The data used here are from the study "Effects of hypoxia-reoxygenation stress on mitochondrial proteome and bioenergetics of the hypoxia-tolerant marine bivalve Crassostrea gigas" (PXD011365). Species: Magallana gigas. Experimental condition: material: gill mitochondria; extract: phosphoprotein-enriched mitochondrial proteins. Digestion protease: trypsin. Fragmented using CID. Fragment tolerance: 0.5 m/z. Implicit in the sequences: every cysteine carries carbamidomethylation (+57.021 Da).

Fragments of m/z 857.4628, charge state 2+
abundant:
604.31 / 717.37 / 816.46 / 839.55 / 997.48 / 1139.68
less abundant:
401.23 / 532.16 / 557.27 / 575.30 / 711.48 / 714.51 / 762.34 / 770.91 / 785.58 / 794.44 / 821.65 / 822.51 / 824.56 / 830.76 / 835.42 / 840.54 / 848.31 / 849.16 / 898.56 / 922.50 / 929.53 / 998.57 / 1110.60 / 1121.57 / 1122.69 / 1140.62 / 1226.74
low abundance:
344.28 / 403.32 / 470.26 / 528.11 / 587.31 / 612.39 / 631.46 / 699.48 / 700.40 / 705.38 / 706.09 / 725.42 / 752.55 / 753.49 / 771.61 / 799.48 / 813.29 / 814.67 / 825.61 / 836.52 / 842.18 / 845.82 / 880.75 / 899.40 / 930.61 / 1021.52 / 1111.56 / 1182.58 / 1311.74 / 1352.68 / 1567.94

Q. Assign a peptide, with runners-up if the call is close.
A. [+42.0106]-MIGGSSPIIVLNQNTK
Match confidence: confident, 99%

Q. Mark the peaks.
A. 344.28 [b3 or y3-18]; 401.23 [b4]; 470.26 [b5-18]; 557.27 [b6-18]; 575.30 [b6]; 587.31 [y5-17]; 604.31 [y5]; 699.48 [y6-18]; 705.38 [y14-18(2+)]; 714.51 [y14(2+)]; 717.37 [y6]; 770.91 [y15(2+)]; 799.48 [y7-17]; 816.46 [y7]; 848.31 [precursor-18(2+)]; 898.56 [b9]; 899.40 [b9 13C]; 929.53 [y8]; 930.61 [y8 13C]; 997.48 [b10]; 998.57 [b10 13C]; 1110.60 [b11]; 1111.56 [b11 13C]; 1121.57 [y10-18]; 1139.68 [y10]; 1140.62 [y10 13C]; 1226.74 [y11]; 1352.68 [b13]; 1567.94 [b15]

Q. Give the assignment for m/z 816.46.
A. You are looking at y7 at m/z 816.46, which corresponds to the last 7 residues (VLNQNTK), charge 1+.

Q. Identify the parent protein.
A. T-complex protein 1 subunit gamma (CGI_10004346, K1R466), residues 1 to 16; it is shared, with other genes numbering 1.

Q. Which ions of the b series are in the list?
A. b4, b6, b9, b10, b11, b13 and b15.